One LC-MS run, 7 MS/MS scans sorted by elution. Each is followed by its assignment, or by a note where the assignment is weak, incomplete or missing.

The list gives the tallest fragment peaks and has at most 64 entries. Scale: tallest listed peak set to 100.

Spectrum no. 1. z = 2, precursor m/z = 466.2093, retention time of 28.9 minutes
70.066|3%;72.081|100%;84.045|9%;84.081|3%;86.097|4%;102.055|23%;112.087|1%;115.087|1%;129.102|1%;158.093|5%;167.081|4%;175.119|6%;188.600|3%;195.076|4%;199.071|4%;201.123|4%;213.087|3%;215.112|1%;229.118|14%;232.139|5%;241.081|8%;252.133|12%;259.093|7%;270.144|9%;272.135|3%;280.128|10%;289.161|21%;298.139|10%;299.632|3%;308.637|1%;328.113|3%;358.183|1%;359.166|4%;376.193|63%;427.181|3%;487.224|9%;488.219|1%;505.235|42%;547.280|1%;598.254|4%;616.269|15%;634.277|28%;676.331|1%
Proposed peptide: [Gln->pyro-Glu]-QSVEESGGR (prob. 0.99)
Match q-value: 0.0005 | Precursor neutral mass: 930.404 Da
Ions assigned: Imm-V at 72.081; a1 at 84.045; Imm-E at 102.055; Imm-R-NH3 at 112.087; y1-NH3 at 158.093; y1 at 175.119; y4²⁺ at 188.600; b2 at 199.071; internal VE-CO at 201.123; y2-NH3 at 215.112; internal VE at 229.118; y2 at 232.139; internal EE-H2O at 241.081; internal EE at 259.093; a3 at 270.144; y3-NH3 at 272.135; b3-H2O at 280.128; y3 at 289.161; b3 at 298.139; y6-H2O²⁺ at 308.637; y4-H2O at 358.183; y4-NH3 at 359.166; y4 at 376.193; b4 at 427.181; y5-H2O at 487.224; y5 at 505.235; y6-H2O at 616.269; y6 at 634.277

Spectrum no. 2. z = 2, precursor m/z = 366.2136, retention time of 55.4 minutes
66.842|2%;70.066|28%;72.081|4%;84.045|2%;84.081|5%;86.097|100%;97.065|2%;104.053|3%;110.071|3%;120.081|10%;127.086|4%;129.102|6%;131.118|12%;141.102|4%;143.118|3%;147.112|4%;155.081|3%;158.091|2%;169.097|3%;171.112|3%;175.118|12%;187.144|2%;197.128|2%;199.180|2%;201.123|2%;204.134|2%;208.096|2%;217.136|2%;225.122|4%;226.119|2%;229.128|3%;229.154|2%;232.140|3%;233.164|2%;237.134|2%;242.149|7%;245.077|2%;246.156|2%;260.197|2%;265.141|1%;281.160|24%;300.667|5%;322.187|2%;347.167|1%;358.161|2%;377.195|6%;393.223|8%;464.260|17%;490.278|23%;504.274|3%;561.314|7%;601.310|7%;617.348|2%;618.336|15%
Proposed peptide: LGPAAFR (prob. 0.98)
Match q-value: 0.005 | Protein match: ATPase family gene 2 protein homolog B (Afg2b, A0A7N9VSG0) | Precursor neutral mass: 730.413 Da
Ions assigned: Imm-P at 70.066; Imm-L/I at 86.097; Imm-F at 120.081; internal GP-CO at 127.086; internal PA-CO at 141.102; a2 at 143.118; internal GP at 155.081; y1-NH3 at 158.091; internal PA at 169.097; b2 at 171.112; y1 at 175.118; internal GPA at 226.119; y5²⁺ at 281.160; y2 at 322.187; y3 at 393.223; y4 at 464.260; y5 at 561.314; y6-NH3 at 601.310; y6 at 618.336

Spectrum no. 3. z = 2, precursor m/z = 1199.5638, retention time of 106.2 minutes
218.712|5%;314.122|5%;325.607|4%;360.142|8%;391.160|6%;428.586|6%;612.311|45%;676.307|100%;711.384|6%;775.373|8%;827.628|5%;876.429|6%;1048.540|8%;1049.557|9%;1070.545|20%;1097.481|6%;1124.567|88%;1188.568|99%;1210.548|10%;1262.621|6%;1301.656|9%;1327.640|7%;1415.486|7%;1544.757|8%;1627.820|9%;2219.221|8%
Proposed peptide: LYTEEAFDQLPQSTVPEM[Oxidation]QR (prob. 0.90)
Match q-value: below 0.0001 | Protein match: Probable ATP-dependent RNA helicase DHX35 (Dhx35, A2ACQ1) | Precursor neutral mass: 2397.113 Da
Ions assigned: internal TEE at 360.142; internal FDQ at 391.160; y5-CH4SO at 612.311; y5 at 676.307; y6-CH4SO at 711.384; y6 at 775.373; y7 at 876.429; b9 at 1097.481; y10-CH4SO at 1124.567; y10 at 1188.568; b10 at 1210.548; y11 at 1301.656; y13 at 1544.757; y14-CH4SO at 1627.820

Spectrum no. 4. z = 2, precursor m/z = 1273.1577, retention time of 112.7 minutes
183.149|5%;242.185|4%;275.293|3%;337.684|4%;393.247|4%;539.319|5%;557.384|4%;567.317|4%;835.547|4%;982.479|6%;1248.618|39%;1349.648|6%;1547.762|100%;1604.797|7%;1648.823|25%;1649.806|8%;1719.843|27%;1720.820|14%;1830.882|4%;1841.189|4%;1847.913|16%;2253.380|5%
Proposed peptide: SSLPISLQATPTTPATLSASSSAGGSR (prob. 0.60)
Precursor neutral mass: 2544.301 Da
Ions assigned: internal PISLQ at 539.319; b6-H2O at 567.317; y14 at 1248.618; y15 at 1349.648; y17 at 1547.762; y18 at 1648.823; y19 at 1719.843; y20-NH3 at 1830.882; y20 at 1847.913

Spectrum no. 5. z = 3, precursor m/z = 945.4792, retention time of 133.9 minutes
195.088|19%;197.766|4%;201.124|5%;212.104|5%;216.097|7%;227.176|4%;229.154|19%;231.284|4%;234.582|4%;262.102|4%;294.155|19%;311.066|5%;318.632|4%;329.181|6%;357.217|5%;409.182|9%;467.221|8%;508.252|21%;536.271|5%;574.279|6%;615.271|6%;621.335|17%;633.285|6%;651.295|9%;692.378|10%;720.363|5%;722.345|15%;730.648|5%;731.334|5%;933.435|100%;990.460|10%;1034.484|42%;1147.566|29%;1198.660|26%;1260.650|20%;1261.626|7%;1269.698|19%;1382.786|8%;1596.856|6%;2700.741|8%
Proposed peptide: FTDSLSPGSSPLSQGLLLTPNSSTQSGR (prob. 0.60)
Precursor neutral mass: 2833.416 Da
Ions assigned: internal SL at 201.124; internal PN at 212.104; internal SQ at 216.097; internal LL at 227.176; internal LSQ at 329.181; y9²⁺ at 467.221; internal PNSSTQ at 615.271; b6-H2O at 633.285; b6 at 651.295; y7 at 722.345; y9 at 933.435; y10 at 1034.484; y11 at 1147.566; y12 at 1260.650

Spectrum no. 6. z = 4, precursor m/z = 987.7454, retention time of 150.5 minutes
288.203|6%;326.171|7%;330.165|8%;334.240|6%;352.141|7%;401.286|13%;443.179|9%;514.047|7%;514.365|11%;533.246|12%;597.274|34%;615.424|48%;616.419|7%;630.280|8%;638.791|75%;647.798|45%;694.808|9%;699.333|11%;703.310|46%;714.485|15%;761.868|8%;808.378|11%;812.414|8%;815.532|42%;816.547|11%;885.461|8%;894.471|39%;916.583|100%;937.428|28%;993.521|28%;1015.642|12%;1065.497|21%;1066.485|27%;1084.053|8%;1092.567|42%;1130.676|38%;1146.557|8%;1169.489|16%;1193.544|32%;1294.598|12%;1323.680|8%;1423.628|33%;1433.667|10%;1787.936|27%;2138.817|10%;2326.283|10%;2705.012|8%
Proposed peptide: VPEPEQQEQQTEVLEPTPTPEDTSQDVTTVTLLLR (prob. 0.99)
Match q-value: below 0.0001 | Protein match: Smoothelin (Smtn, Q921U8) | Precursor neutral mass: 3946.952 Da
Ions assigned: y2 at 288.203; b3 at 326.171; internal TEV at 330.165; y3 at 401.286; internal TPED at 443.179; y4 at 514.365; y5 at 615.424; y6 at 714.485; b7 at 808.378; y7 at 815.532; y16-H2O²⁺ at 885.461; y16²⁺ at 894.471; y8 at 916.583; b8 at 937.428; y18²⁺ at 993.521; y9 at 1015.642; b9 at 1065.497; y20-NH3²⁺ at 1084.053; y20²⁺ at 1092.567; y10 at 1130.676; b10 at 1193.544; b11 at 1294.598; b12 at 1423.628; y16 at 1787.936

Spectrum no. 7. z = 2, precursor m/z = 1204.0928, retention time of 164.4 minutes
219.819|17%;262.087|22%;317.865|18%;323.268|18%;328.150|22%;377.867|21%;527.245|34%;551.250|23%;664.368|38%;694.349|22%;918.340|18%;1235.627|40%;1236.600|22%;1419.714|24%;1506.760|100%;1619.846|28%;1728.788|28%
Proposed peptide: C[Carbamidomethyl]TPTEAQLSAIDDLIDSMSLVK (prob. 0.90)
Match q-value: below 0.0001 | Protein match: X-ray repair cross-complementing protein 5 (Xrcc5, P27641) | Precursor neutral mass: 2406.171 Da
Ions assigned: b2 at 262.087; internal PTE at 328.150; internal PTEAQ at 527.245; y6 at 664.368; y11 at 1235.627; y13 at 1419.714; y14 at 1506.760; y15 at 1619.846

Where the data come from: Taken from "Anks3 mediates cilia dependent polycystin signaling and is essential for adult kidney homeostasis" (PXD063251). The sample derives from Mus musculus. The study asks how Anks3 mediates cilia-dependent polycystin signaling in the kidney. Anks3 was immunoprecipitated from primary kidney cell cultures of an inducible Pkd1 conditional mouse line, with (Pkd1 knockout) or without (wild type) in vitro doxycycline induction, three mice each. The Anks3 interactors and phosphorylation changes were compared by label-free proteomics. Sample details: strain: Pkd1 flox/flox; Pax8rtTA; TetOCre; material: primary kidney cell culture; extract: anti-Anks3 immunoprecipitate, 75 kDa gel band. enzyme=trypsin. These spectra were measured on Q Exactive Plus.